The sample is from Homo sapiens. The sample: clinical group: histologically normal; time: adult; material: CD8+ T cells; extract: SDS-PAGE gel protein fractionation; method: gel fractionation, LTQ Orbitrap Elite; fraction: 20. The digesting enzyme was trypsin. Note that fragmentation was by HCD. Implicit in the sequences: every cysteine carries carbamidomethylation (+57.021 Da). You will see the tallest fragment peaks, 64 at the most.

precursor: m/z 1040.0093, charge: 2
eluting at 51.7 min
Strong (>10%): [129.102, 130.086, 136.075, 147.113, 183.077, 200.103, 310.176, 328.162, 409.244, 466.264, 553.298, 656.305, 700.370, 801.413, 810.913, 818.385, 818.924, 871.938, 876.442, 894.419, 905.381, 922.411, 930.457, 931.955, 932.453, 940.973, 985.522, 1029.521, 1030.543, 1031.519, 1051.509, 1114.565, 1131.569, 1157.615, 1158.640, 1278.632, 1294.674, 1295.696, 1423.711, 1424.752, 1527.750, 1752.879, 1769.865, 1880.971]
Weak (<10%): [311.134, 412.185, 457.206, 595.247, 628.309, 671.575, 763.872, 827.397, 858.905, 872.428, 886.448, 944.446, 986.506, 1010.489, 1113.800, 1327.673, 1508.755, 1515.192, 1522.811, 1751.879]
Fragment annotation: 310.176 is y2 | 200.103 is b2 | 553.298 is y5 | 930.457 is y8 | 129.102 is y1-18 | 1294.674 is y11 | 1029.521 is y9 | 466.264 is y4 | 801.413 is y7 | 147.113 is y1 | 1157.615 is y10 | 932.453 is y16-17(2+) iso1 | 1423.711 is y12 | 818.924 is y14(2+) | 136.075 is imm(Y) | 700.370 is y6 | 1769.865 is b16 | 183.077 is b2-17 | 1278.632 is b11 | 931.955 is y16-17(2+) | 876.442 is y15(2+) | 130.086 is y1-17 | 1752.879 is y15 iso1 | 922.411 is b8 | 656.305 is b6 | 328.162 is b3 | 1131.569 is b10-18 | 905.381 is b8-17 | 409.244 is y3 | 1751.879 is y15 | 1522.811 is y13 | 457.206 is int. QN(deam)NV | 763.872 is b13(2+) | 628.309 is a6 | 311.134 is b3-17
Proposed sequence: AQQN(deam)NVEHKVETFSGVYK (very likely); AQQNN(deam)VEHKVETFSGVYK (long shot)
Mods: deamidation on N4
Monoisotopic mass: 2078.0069 Da
Mass error: -1.4 ppm
Matched intensity: 71%
Protein: Small ribosomal subunit protein eS7 (RPS7, P62081)
Protein positions: 161-178
Taxon: Homo sapiens
Observed mass: 2078.004 Da